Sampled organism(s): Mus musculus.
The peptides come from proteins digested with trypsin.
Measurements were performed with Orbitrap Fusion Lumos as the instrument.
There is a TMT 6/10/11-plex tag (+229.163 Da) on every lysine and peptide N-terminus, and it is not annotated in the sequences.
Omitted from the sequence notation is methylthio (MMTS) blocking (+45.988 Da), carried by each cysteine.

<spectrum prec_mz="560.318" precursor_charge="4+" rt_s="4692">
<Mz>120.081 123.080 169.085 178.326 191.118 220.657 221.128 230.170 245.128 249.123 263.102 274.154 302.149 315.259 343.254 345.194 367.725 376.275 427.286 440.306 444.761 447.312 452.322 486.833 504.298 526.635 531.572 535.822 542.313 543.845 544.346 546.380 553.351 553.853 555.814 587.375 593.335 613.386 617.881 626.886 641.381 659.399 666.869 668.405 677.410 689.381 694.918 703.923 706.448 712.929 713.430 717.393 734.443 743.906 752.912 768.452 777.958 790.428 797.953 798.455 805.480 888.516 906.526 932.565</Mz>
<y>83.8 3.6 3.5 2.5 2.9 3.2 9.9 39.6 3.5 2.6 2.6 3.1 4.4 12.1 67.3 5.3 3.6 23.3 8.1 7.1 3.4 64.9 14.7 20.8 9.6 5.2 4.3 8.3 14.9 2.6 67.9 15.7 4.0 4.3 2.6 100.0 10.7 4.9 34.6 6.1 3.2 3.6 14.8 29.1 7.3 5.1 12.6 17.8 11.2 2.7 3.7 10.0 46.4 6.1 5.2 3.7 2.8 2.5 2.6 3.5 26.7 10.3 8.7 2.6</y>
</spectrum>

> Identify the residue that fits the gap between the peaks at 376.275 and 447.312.
The residue matching the gap of 71.037 is alanine (A), residue mass 71.037.

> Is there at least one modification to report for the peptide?
Yes, it bears phosphorylation on S9.

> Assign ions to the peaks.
{"y1": 376.275, "y2": 447.312, "y3": 546.380, "y4(2+)": 452.322, "y5(2+)": 535.822, "y6(2+)": 593.335, "y7(2+)": 666.869, "y8(2+)": 717.393, "y9(2+)": 752.912, "b1": 343.254, "b2": 440.306, "b3": 587.375, "b4": 734.443, "b5": 805.480, "b6": 906.526, "y5-H3PO4(2+)": 486.833, "y6-H3PO4(2+)": 544.346, "y7-H3PO4(2+)": 617.881, "y8-H3PO4(2+)": 668.405, "y9-H3PO4(2+)": 703.923, "y9-H2O(2+)": 743.906, "b6-H2O": 888.516, "b10-H3PO4(2+)": 797.953, "a1": 315.259, "a4": 706.448, "precursor-H2O(4+)": 555.814, "int(TF-CO)": 221.128, "int(PF)": 245.128, "int(TF)": 249.123, "int(FD)": 263.102, "imm F": 120.081, "intact tag": 230.170, "b10-H3PO4(2+)+i": 798.455}

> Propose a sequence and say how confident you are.
* IPFFATFDS[Phospho]KVAK [0.99]

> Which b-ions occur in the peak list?
b1, b2, b3, b4, b5 and b6.